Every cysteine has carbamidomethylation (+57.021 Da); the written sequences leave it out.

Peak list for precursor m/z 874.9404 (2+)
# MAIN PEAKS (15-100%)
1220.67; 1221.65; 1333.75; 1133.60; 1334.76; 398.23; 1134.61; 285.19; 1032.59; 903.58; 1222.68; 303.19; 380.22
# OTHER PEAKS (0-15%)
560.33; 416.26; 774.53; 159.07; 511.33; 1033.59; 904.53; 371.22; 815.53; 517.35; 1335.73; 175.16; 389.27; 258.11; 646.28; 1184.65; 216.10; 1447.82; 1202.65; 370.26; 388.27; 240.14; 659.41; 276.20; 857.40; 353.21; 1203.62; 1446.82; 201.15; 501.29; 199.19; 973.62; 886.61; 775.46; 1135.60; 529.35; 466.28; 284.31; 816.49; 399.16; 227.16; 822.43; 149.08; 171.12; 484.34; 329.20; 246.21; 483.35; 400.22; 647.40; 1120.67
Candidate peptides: {"SAGSLLSTEEQEQLTR": "firm, 99%"}
Modified residues: none
Monoisotopic mass: 1747.8588 Da
Bonds covered: 14 of 15
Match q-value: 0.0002
Precursor neutral mass: 1747.866 Da
Annotation: 1220.67 -> y10+, 1221.65 -> y10+ isotope, 1333.75 -> y11+, 1133.60 -> y9+, 1334.76 -> y11+ isotope, 398.23 -> b5-H2O+, 1134.61 -> y9+ isotope, 285.19 -> b4-H2O+, 1032.59 -> y8+, 903.58 -> y7+, 303.19 -> b4+, 416.26 -> b5+, 774.53 -> y6+, 159.07 -> b2+, 511.33 -> b6-H2O+, 1033.59 -> y8+ isotope, 904.53 -> y7+ isotope, 371.22 -> y3-H2O+, 517.35 -> y4+, 175.16 -> y1+, 389.27 -> y3+, 646.28 -> y5+, 216.10 -> b3+, 1202.65 -> y10-H2O+, 388.27 -> a5+, 276.20 -> y2+, 1446.82 -> y12+, 501.29 -> a6+, 199.19 -> b3-NH3+, 886.61 -> y7-NH3+, 775.46 -> y6+ isotope, 529.35 -> b6+, 399.16 -> b5-H2O+ isotope, 822.43 -> y15-H2O++, 647.40 -> y5+ isotope

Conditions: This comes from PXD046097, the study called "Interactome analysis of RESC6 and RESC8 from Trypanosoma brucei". The sample under study is from Trypanosoma brucei. Sample conditions: strain: procyclic form 29-13; material: mitochondrial extract; extract: streptavidin pulldown of biotinylated proteins; genotype: RESC6-TurboID, RESC14 RNAi. Enzyme used for proteolysis: trypsin. Acquired on Orbitrap Fusion Lumos with HCD. Fragment m/z values are accurate only to about 0.5.